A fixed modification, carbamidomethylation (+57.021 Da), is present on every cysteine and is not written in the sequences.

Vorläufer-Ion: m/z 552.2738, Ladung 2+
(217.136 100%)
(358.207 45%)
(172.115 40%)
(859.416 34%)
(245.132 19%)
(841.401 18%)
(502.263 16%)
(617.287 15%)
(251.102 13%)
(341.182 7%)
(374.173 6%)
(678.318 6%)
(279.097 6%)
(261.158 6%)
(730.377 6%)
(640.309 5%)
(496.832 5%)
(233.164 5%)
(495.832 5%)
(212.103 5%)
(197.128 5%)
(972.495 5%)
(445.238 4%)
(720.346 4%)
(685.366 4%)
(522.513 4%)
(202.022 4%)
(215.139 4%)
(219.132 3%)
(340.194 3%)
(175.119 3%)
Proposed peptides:
- MIEIDGSPNK (0.99)
PTMs: none
Elemental formula: C46H78N12O17S
Intensity explained: 70%
Backbone bonds with an ion: 8 of 9
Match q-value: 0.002
Observed mass: 1102.533 Da
Stretches of unproven order: N9-K10
Labelled peaks: PN internal (212.103), a2 (217.136), b2 (245.132), y2 (261.158), y3-NH3 (341.182), y3 (358.207), b3 (374.173), y4 (445.238), y5 (502.263), y6 (617.287), y7 (730.377), y8-H2O (841.401), y8 (859.416), y9 (972.495)

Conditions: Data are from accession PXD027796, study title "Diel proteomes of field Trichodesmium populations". Conditions of this sample: organism: Trichodesmium; material: colonies of mixed morphology; setting: open ocean surface, subtropical Atlantic; extract: SDS protein extract, tryptic digest. Proteins were proteolysed with trypsin. Instrument for these spectra: Q Exactive HF.